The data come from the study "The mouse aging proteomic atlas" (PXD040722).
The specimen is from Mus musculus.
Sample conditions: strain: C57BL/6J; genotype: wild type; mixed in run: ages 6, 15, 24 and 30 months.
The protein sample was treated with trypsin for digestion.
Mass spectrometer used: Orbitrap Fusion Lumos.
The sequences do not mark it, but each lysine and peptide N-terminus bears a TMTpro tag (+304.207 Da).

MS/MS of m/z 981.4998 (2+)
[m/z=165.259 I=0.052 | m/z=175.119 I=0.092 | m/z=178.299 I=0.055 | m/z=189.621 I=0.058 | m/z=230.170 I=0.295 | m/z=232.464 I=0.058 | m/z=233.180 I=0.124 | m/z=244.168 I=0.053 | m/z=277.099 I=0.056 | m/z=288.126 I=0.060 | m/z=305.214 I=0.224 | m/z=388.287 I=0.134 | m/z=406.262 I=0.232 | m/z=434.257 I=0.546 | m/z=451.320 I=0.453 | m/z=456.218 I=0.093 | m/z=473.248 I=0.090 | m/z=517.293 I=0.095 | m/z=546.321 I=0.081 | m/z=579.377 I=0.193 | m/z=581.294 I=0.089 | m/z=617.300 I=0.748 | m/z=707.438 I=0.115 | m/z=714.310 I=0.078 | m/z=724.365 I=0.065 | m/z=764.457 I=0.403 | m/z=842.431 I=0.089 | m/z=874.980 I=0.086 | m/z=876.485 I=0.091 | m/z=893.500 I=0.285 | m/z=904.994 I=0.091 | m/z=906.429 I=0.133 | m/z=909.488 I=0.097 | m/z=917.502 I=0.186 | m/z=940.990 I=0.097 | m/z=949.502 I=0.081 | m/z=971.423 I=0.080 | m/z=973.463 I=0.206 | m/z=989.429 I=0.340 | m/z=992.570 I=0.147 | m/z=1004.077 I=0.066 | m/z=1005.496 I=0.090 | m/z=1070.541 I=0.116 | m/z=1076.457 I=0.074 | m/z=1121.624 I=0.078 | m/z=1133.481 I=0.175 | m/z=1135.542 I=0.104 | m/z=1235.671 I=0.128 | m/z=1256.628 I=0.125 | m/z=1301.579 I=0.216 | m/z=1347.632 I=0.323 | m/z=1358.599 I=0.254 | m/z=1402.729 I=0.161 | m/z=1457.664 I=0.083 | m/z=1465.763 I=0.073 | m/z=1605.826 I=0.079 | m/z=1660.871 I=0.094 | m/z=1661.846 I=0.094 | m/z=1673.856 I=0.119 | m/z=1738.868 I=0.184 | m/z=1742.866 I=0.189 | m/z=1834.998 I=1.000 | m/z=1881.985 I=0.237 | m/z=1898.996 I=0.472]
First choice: EM(ox)M(ox)NQVEGQQK
Probability: 99%
Lower-ranked matches: -
Molecular formula: C68[13C]14H138N18[15N]4O28S2
Calculated monoisotopic mass: 1960.9843 Da
Precursor mass error: +0.4 ppm
Share of listed intensity explained: 28%
Bond coverage: 8 of 10
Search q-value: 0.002
Protein match: Oxysterol-binding protein-related protein 10 (Osbpl10, S4R1M9)
Species: Mus musculus
Order not fixed by the main ion series: M3-Q5
Peak identities: whole tag 305.214; a1 406.262; b1 434.257; y1 451.320; b2-CH4SO 517.293; y2 579.377; b2 581.294; y3 707.438; y4 764.457; y5 893.500; b5-CH4SO 906.429; p-CH4SO++ 949.502; y6 992.570; b6-CH4SO 1005.496